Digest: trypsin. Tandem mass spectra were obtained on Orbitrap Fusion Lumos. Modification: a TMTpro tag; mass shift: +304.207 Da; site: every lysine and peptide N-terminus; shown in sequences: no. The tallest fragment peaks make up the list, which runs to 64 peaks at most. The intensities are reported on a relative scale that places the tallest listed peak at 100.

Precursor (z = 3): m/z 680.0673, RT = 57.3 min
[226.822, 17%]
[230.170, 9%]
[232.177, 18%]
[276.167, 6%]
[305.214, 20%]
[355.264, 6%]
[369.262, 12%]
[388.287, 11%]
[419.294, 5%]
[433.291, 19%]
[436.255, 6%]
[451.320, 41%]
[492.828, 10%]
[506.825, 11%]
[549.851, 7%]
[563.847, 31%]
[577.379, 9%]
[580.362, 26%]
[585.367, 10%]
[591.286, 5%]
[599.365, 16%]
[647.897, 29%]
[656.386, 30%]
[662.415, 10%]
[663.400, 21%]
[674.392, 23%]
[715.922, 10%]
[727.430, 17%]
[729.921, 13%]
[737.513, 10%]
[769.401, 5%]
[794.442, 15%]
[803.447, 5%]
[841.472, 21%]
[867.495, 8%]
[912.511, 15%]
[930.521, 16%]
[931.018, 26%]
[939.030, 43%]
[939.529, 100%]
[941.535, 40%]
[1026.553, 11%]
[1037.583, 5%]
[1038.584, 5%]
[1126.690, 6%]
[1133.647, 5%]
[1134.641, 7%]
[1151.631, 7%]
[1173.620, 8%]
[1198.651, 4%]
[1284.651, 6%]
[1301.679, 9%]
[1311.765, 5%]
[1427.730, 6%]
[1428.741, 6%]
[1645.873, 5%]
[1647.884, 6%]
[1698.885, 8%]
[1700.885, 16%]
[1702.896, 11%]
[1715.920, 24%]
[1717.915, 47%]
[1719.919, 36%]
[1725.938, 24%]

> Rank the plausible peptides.
KQFNANFEK
Certainty: secure

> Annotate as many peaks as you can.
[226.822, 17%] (unknown)
[230.170, 9%] (unknown)
[232.177, 18%] (unknown)
[276.167, 6%] (unknown)
[305.214, 20%] (intact tag)
[355.264, 6%] (unknown)
[369.262, 12%] (b1^2+)
[388.287, 11%] (unknown)
[419.294, 5%] (unknown)
[433.291, 19%] (b2^2+)
[436.255, 6%] (unknown)
[451.320, 41%] (y1)
[492.828, 10%] (unknown)
[506.825, 11%] (b3^2+)
[549.851, 7%] (unknown)
[563.847, 31%] (b4^2+)
[577.379, 9%] (unknown)
[580.362, 26%] (y2)
[585.367, 10%] (unknown)
[591.286, 5%] (unknown)
[599.365, 16%] (b5^2+)
[647.897, 29%] (unknown)
[656.386, 30%] (b6^2+)
[662.415, 10%] (unknown)
[663.400, 21%] (unknown)
[674.392, 23%] (parent-NH3^3+)
[715.922, 10%] (unknown)
[727.430, 17%] (y3)
[729.921, 13%] (b7^2+)
[737.513, 10%] (b1)
[769.401, 5%] (unknown)
[794.442, 15%] (b8^2+)
[803.447, 5%] (unknown)
[841.472, 21%] (y4)
[867.495, 8%] (unknown)
[912.511, 15%] (y5)
[930.521, 16%] (unknown)
[931.018, 26%] (unknown)
[939.030, 43%] (unknown)
[939.529, 100%] (unknown)
[941.535, 40%] (unknown)
[1026.553, 11%] (y6)
[1037.583, 5%] (unknown)
[1038.584, 5%] (unknown)
[1126.690, 6%] (b4)
[1133.647, 5%] (unknown)
[1134.641, 7%] (unknown)
[1151.631, 7%] (unknown)
[1173.620, 8%] (y7)
[1198.651, 4%] (unknown)
[1284.651, 6%] (y8-NH3)
[1301.679, 9%] (y8)
[1311.765, 5%] (b6)
[1427.730, 6%] (unknown)
[1428.741, 6%] (unknown)
[1645.873, 5%] (unknown)
[1647.884, 6%] (unknown)
[1698.885, 8%] (unknown)
[1700.885, 16%] (unknown)
[1702.896, 11%] (unknown)
[1715.920, 24%] (unknown)
[1717.915, 47%] (unknown)
[1719.919, 36%] (unknown)
[1725.938, 24%] (unknown)

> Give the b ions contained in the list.
b1, b2, b3, b4, b5, b6, b7 and b8.